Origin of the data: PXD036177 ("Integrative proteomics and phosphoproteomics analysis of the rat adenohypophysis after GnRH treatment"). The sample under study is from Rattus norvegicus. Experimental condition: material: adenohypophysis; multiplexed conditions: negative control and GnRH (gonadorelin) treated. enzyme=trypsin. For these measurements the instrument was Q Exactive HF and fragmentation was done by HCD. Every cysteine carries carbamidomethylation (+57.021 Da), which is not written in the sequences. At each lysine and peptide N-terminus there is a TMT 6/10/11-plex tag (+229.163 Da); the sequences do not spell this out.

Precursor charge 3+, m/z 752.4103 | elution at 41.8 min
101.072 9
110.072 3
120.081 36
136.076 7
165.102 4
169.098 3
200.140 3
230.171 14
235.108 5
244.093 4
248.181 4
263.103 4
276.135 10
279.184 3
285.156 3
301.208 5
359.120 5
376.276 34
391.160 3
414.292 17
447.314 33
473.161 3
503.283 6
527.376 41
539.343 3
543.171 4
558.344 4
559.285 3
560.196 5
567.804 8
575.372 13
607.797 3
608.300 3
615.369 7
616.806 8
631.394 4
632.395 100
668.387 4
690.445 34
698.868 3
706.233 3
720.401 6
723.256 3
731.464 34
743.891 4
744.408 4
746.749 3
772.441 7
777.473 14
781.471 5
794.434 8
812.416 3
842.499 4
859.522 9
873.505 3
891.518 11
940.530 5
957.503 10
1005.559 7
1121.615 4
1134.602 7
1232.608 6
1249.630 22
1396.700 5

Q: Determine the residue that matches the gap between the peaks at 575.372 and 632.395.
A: The separation is 57.023, consistent with glycine (G) at residue mass 57.021.

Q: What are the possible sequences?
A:
1) AIIYSNNEDFQVGQAK (0.99)

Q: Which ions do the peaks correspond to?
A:
101.072 imm Q
120.081 imm F
136.076 imm Y
230.171 whole tag
235.108 internal DF-CO
244.093 internal NE
263.103 internal DF
276.135 internal FQ
285.156 internal QVG
301.208 b1
359.120 internal NED
376.276 y1
391.160 internal DFQ
414.292 b2
447.314 y2
473.161 internal NNED
527.376 b3
558.344 y3-NH3
575.372 y3
615.369 y4-NH3
632.395 y4
690.445 b4
731.464 y5
777.473 b5
842.499 y6-NH3
859.522 y6
873.505 b6-H2O
891.518 b6
1005.559 b7
1121.615 y8
1134.602 b8
1232.608 b9-NH3
1249.630 b9
1396.700 b10